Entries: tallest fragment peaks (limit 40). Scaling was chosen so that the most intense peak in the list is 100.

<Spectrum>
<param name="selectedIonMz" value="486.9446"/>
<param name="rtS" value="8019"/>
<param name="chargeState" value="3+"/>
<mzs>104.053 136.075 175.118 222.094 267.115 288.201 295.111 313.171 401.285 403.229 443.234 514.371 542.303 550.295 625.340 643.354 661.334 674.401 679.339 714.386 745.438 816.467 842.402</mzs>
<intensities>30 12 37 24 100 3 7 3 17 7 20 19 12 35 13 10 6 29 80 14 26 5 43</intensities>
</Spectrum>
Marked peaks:
175.118 y1 +R
288.201 y2 +L
401.285 y3 +L
514.371 y4 +L
674.401 y5 +C[Carbamidomethyl]
745.438 y6 +A
816.467 y7 +A
443.234 b4
542.303 b5 +V
643.354 b6 +T
714.386 b7 +A
625.340 b6-H2O
313.171 b6-H2O++
Top hit: RQSAVTAAC[Carbamidomethyl]LLLR
Est. probability: 0.99
Alternatives: none in contention
Bond coverage: 9 of 12
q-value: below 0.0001
Protein match: Glycosyl transferase, group 2 family protein (PP_1792, Q88LY4)
Position in protein: 669-681
Protein's organism: Pseudomonas putida
Measured neutral mass: 1457.812 Da
Order not shown by the fragments: R1-A4
Probably co-isolated: MYEFLDR (2+, m/z 487.23): b2 295.111, y3 403.229, y4 550.295, y5 679.339, y6 842.402

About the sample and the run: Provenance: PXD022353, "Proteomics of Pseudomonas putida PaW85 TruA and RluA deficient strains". Organism(s): Pseudomonas putida KT2440. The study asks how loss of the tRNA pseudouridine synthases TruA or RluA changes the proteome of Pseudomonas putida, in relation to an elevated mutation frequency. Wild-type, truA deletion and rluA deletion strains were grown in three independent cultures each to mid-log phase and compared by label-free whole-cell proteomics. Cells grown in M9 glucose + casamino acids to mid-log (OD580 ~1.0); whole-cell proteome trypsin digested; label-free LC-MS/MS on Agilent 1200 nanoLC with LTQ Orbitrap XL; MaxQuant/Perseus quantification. The sample: strain: PaW85 (KT2440 isogenic); material: whole cells; genotype: wild type; medium: M9 glucose + casamino acids; time: mid-log phase. Digestion of the proteins employed trypsin. Measurements were performed with LTQ Orbitrap XL as the instrument.